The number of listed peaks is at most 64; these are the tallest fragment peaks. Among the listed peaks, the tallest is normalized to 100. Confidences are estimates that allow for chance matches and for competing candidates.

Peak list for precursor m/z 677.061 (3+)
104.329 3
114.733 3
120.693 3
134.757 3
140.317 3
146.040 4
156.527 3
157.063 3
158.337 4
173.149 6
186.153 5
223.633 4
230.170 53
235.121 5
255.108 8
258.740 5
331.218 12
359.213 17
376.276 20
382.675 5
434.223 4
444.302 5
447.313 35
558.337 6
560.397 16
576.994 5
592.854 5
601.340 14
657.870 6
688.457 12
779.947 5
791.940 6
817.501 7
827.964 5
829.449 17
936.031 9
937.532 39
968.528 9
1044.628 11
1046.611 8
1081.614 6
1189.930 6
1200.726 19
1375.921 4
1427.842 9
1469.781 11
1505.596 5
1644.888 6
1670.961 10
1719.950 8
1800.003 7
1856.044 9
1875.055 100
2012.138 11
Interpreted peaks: 230.170 is whole tag, 331.218 is a1, 359.213 is b1, 376.276 is y1, 444.302 is a2, 447.313 is y2, 560.397 is y3, 601.340 is b3, 688.457 is y4, 791.940 is b11²⁺, 817.501 is y5, 829.449 is b5, 968.528 is b6-NH3, 1044.628 is y7, 1081.614 is b7-NH3, 1200.726 is y8, 1469.781 is b10, 1670.961 is y12
Candidate peptides:
1. [TMT6plex]-EIEIDRLNEQIAK[TMT6plex] (prob. 99%)
PTMs: a TMT 6/10/11-plex tag on the N-terminus and a TMT 6/10/11-plex tag on K13; Elemental formula: C83[13C]8H155N21[15N]2O28; Intensity explained: 46%; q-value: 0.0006; From protein: A-kinase anchoring protein 9 (AKAP9, A0A8C0T9C7); Organism: Canis lupus; Observed mass: 2028.161 Da; Order not fixed by the main ion series: I2-E3, I4-D5, L7-N8

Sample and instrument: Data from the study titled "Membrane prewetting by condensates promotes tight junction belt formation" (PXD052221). The origin of the sample is Canis lupus familiaris. Sample details: strain: MDCK-II. Digestion protease: trypsin. Spectra were acquired on Orbitrap Fusion Lumos.